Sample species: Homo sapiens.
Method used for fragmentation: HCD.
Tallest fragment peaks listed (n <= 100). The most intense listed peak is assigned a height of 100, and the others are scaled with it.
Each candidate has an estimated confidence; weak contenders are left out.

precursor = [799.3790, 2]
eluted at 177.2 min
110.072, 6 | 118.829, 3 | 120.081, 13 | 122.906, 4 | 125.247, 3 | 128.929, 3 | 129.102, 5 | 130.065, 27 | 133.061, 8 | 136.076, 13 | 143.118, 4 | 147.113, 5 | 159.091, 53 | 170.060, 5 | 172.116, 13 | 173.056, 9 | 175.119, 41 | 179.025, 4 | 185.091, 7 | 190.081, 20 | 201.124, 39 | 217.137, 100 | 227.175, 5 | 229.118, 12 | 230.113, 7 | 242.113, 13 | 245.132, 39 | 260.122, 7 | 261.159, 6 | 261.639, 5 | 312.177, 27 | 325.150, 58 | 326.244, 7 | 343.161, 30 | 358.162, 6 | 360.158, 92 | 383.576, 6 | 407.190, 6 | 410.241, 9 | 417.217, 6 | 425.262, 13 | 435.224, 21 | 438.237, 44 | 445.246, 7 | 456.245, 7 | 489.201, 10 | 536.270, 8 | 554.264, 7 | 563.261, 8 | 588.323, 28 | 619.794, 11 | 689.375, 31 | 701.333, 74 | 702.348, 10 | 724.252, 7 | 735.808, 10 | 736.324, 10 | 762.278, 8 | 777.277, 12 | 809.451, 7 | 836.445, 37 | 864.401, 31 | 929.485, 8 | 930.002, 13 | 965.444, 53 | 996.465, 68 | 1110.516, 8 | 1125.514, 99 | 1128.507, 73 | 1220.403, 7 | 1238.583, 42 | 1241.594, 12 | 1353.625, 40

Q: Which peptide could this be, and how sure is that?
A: MLDIEC[Carbamidomethyl]FTYLHR
Reliability: confident, 99%
Could also be: none close

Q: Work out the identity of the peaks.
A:
- 175.119: y1
- 312.177: y2
- 425.262: y3
- 588.323: y4
- 689.375: y5
- 836.445: y6
- 996.465: y7
- 1125.514: y8
- 563.261: y8^2+
- 1238.583: y9
- 619.794: y9^2+
- 1353.625: y10
- 245.132: b2
- 360.158: b3
- 554.264: y8-H2O^2+
- 217.137: a2
- 201.124: internal-LD-CO
- 229.118: internal-LD
- 358.162: internal-DIE
- 110.072: imm H
- 120.081: imm F
- 136.076: imm Y

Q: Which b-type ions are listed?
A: b2 and b3.

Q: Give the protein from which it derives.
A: RuvB-like 1 (RUVBL1, Q9Y265), residues 306 to 317.